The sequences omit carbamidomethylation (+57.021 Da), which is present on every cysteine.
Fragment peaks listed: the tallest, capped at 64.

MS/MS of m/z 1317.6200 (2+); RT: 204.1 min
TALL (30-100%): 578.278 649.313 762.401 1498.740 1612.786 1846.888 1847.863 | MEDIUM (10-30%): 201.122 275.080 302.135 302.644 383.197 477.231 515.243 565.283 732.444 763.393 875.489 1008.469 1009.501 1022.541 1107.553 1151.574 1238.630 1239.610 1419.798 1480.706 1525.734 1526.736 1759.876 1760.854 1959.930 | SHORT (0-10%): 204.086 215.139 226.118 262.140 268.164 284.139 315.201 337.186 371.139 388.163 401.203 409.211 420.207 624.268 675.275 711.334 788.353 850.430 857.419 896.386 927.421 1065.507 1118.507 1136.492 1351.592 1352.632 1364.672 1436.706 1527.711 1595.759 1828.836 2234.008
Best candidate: TAEVNCLSFNPYSEFILATGSADK (0.99)
Elemental formula: C116H176N28O40S
Bond coverage: 18 of 23
Stretches of unproven order: T1-E3, P11-Y12, S21-A22, D23-K24
Ion assignments: 1498.740 is y14, 649.313 is y7, 762.401 is y8, 1846.888 is y17, 1612.786 is y15, 578.278 is y6, 1238.630 is y12, 1759.876 is y16, 477.231 is y5, 302.135 is b3, 1022.541 is y10, 875.489 is y9, 383.197 is b4-H2O, 275.080 is int(NC), 1151.574 is y11, 1480.706 is y14-H2O, 515.243 is b5, 201.122 is int(LS), 624.268 is int(PYSEF), 262.140 is y2, 675.275 is b6, 1118.507 is b10-H2O, 388.163 is int(NCL), 401.203 is b4, 1595.759 is y15-NH3, 420.207 is y4, 788.353 is b7, 1136.492 is b10, 2234.008 is y20

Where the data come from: The sample is from Homo sapiens. Recorded for this sample: strain: OVISE; material: cultured cells; genotype: ARID1A mutant with tet-inducible wild-type ARID1A; treatment: vehicle (DMSO); time: 96 h; medium: RPMI 1640 with 10% fetal calf serum. Acquired with HCD fragmentation.